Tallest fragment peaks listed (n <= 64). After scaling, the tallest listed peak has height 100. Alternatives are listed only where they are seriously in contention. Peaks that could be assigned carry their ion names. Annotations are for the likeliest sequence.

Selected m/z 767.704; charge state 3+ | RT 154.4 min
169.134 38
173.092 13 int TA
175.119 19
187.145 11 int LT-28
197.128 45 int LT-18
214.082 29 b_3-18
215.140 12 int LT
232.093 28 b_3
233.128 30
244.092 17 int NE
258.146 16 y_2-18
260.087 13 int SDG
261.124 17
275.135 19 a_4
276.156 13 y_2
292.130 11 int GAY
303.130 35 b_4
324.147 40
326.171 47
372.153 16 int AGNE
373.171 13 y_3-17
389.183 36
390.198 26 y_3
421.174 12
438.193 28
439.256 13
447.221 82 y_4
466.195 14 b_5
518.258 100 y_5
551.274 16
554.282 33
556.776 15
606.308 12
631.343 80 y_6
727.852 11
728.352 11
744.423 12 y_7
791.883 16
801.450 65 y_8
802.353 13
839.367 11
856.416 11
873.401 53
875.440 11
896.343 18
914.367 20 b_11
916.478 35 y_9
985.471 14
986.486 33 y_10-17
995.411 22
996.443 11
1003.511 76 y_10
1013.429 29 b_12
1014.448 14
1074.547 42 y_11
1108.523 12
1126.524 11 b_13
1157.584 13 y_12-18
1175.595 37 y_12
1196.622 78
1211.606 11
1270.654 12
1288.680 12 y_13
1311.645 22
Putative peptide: SSGAYGGGYGGVLTASDGLLAGNEK [0.99]
Modifications: none
Formula: C98H153N27O37
Monoisotopic mass: 2300.0921 Da
Matched intensity: 58%
Backbone bonds with an ion: 16 of 24
Protein match: Keratin, type I cytoskeletal 19 (KRT19, P08727)
Measured neutral mass: 2300.090 Da

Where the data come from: The sample under study is from Homo sapiens. Experimental condition: material: colon mucosa biopsy; clinical group: rheumatoid arthritis, gastrointestinal healthy; method: label-free LC-MS/MS, Q Exactive Plus, positive DDA. MS/MS fragmentation: HCD.